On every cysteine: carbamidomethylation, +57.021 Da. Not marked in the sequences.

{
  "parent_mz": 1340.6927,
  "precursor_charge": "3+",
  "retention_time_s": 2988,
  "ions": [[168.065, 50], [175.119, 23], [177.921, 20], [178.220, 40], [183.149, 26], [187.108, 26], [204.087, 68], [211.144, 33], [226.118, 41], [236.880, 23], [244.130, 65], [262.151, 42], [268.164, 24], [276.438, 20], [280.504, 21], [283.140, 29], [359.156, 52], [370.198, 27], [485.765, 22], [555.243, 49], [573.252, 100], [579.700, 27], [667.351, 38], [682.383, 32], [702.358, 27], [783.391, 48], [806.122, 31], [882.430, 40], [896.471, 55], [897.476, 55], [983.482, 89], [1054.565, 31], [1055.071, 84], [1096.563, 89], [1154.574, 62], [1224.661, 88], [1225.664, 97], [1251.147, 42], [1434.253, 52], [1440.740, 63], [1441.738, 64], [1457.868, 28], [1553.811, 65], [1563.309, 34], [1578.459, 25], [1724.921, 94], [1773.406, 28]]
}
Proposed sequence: DVDKDPLLGSNPAVVFNMPLSSGLLTDKLTTNYLESR, probability 0.90
Modified residues: none | Chemical formula: C177H287N45O59S | Theoretical neutral mass: 4019.0561 Da | Mass error: +0.0 ppm | Share of listed intensity explained: 64% | From protein: LVIVD repeat protein (Fjoh_2960, A5FFN4) | Residues: 161-197 | Taxon: Flavobacterium johnsoniae | Neutral mass: 4019.056 Da | Order not fixed by the main ion series: D1-D5, P6-L7, G9-N11, P12-M18, P19-L24, T26-D27, T31-N32, Y33-E35
Ions assigned: 573.252 is b_5 | 1225.664 is y_10 M+1 | 983.482 is y_8 | 1096.563 is y_9 | 1224.661 is y_10 | 1553.811 is y_13 | 244.130 is y_4-17(2+) | 1441.738 is y_12 M+1 | 1440.740 is y_12 | 1154.574 is b_11 | 897.476 is y_16-17(2+) | 896.471 is b_8 | 359.156 is DKD internal | 555.243 is b_5-18 | 783.391 is b_7 | 262.151 is y_2 | 882.430 is y_7 | 667.351 is y_5 | 211.144 is PL internal | 1054.565 is y_19(2+) | 283.140 is NPA internal | 1773.406 is y_33-17(2+) | 702.358 is b_14-18(2+) | 183.149 is PL-28 internal | 187.108 is a_2 | 268.164 is PAV internal | 175.119 is y_1

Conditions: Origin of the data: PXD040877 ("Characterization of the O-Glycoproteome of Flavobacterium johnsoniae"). Biological source: Flavobacterium johnsoniae UW101. Enzyme: trypsin. The spectra were recorded on Orbitrap Fusion Lumos.